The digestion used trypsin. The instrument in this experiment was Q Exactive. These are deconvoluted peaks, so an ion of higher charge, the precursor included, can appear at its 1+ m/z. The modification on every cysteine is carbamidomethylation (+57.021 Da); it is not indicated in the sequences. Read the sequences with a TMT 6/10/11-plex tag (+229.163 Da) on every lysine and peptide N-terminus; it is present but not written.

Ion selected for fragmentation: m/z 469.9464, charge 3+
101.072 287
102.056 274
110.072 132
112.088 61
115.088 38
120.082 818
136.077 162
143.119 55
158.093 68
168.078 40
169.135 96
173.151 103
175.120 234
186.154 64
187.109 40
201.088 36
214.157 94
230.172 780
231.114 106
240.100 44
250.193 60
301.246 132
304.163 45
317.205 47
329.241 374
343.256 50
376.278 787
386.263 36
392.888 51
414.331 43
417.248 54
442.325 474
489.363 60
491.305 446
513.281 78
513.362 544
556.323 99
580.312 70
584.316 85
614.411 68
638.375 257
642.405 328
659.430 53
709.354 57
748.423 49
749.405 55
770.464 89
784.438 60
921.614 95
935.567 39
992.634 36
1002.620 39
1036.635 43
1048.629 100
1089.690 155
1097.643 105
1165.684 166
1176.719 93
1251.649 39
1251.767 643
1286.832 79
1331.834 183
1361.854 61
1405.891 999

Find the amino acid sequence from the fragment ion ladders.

Precursor neutral mass is 1406.817 Da (m/z 469.9464, charge state 3+).

y series read C-terminus first; origin at water plus a proton (19.018):
y1 376.278: +357.260 = K(+229.16)
y2 491.305: +115.027 = D
y3 638.375: +147.070 = F
Difference between MH+ and the last y ion: 769.45 = a gap, not read here

b series (read from the N-terminus; start 1.007, a proton):
b1 329.241: +328.234 = V with the terminal +229.16
b2 442.325: +113.084 = L/I
b3 513.362: +71.037 = A
b4 642.405: +129.043 = E
b5 770.464: +128.059 = Q
Remainder from the last b ion to MH+ minus water: 619.35 = a gap, not read here

We match the spectrum to VIAEQFDK, calculated mass 1406.818 Da. The masses do not tell L from I, so that choice is not read from the ladders.

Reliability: 99%
Labelled peaks:
ion	m/z
y1	376.278
y2	491.305
y3	638.375
b1	329.241
b2	442.325
b3	513.362
b4	642.405
b5	770.464
y4-18	748.423
y4-17	749.405
a1	301.246
a2	414.331
a4	614.411
AE internal	201.088
imm Q	101.072
imm E	102.056
imm F	120.082
intact tag	230.172